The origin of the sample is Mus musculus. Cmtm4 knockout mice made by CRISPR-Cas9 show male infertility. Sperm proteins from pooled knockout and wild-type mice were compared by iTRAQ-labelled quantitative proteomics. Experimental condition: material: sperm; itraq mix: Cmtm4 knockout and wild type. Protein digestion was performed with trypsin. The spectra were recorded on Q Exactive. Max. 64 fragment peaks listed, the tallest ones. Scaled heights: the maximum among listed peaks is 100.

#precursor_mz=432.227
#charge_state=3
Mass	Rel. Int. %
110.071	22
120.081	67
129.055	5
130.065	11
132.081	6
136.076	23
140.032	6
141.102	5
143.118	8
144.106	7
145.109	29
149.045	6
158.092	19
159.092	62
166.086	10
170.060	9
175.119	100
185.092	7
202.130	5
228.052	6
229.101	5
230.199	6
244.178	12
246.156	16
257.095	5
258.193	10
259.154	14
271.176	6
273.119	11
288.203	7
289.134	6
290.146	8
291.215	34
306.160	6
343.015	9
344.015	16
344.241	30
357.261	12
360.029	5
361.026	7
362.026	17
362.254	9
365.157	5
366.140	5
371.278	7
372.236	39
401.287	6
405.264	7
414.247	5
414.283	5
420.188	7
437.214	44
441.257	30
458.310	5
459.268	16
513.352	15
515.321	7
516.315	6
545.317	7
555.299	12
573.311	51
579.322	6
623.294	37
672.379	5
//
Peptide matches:
#1 [iTRAQ4plex]-GGLSNVWFDR	99%
Formula: C56[13C]3H87N16[15N]O16
Species: Mus musculus
Matched peaks: 120.081 imm. F, 145.109 cleaved tag, 158.092 y1-NH3, 159.092 imm. W, 175.119 y1, 202.130 b1, 259.154 b2, 273.119 y2-NH3, 290.146 y2, 344.241 a3, 372.236 b3, 420.188 y3-NH3, 437.214 y3, 441.257 b4-H2O, 459.268 b4, 545.317 a5, 555.299 b5-H2O, 573.311 b5, 623.294 y4, 672.379 b6